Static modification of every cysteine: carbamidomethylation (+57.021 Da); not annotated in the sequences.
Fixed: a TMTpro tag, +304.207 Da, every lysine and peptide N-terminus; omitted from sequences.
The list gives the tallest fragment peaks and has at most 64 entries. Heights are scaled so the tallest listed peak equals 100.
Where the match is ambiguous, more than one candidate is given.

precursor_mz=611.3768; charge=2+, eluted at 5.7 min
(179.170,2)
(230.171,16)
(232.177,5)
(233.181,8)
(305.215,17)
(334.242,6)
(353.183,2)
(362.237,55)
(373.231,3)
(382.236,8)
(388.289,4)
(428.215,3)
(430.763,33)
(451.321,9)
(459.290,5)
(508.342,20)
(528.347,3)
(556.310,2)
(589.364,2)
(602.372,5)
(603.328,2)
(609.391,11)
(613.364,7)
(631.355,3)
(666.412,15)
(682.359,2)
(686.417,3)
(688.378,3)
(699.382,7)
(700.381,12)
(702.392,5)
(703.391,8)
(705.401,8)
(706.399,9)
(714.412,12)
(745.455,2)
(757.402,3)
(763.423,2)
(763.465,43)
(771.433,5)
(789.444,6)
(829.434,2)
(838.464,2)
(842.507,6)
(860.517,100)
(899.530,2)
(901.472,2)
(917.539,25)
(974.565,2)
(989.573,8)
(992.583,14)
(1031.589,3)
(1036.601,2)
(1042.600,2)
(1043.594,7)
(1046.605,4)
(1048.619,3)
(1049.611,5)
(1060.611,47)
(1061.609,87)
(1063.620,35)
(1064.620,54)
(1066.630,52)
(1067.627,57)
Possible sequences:
1. GPPGTGK, probability 99%
Theoretical neutral mass: 1220.7374 Da
Mass error: +1.3 ppm
Matched intensity: 41%
Cleavages seen: 6 of 6
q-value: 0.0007
Cleavage: one end was not made by the enzyme
Residues the ladder does not order: none
Peaks accounted for: 451.321 = y1, 508.342 = y2, 609.391 = y3, 666.412 = y4, 763.465 = y5, 382.236 = y5^2+, 860.517 = y6, 430.763 = y6^2+, 362.237 = b1, 459.290 = b2, 613.364 = b4, 714.412 = b5, 771.433 = b6, 745.455 = y5-H2O, 373.231 = y5-H2O^2+, 842.507 = y6-H2O, 334.242 = a1, 528.347 = a3, 686.417 = a5, 602.372 = prec-H2O^2+, 353.183 = int(PPGT), 305.215 = cleaved tag

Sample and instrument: Material from Mus musculus was analysed. The sample: multiplex: pooled TMTpro-16plex channels of mixed experimental conditions. Proteins were proteolysed with trypsin. Acquisition: HCD on Orbitrap Eclipse.